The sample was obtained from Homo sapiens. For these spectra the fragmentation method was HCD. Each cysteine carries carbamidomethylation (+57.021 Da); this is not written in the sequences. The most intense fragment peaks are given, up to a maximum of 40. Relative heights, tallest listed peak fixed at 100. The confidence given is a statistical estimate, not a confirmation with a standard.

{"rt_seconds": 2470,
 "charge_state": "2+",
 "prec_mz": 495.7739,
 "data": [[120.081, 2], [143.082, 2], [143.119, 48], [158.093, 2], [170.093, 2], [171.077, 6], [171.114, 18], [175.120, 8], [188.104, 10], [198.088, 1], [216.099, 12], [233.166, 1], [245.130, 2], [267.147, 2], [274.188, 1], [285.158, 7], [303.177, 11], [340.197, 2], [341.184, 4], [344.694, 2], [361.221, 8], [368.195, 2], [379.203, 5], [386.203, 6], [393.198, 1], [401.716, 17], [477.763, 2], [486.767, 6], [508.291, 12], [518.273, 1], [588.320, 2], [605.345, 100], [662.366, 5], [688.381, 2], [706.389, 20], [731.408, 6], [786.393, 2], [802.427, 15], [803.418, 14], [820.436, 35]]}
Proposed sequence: GLNTPFSVR
Confidence in the match: 0.99
Modifications: none
Monoisotopic mass: 989.5294 Da
Matched intensity: 90%
Bonds covered: 7 of 8
Protein: PDCD10 and GCKIII kinases-associated protein 1 (PGCKA1, Q8IY42)
Organism: Homo sapiens
Residues the ladder does not order: G1-L2
Assignments: imm(F) 120.081, a2 143.119, y1-NH3 158.093, b2 171.114, y1 175.120, int. NT-CO 188.104, int. NT-H2O 198.088, int. NT 216.099, int. PF 245.130, b3-H2O 267.147, y2 274.188, b3 285.158, y5(2+) 303.177, y6-H2O(2+) 344.694, y3 361.221, b4-H2O 368.195, b4 386.203, y7-H2O(2+) 401.716, parent-H2O(2+) 486.767, y4 508.291, y5-NH3 588.320, y5 605.345, y6-H2O 688.381, y6 706.389, y7-H2O 802.427, y7-NH3 803.418, y7 820.436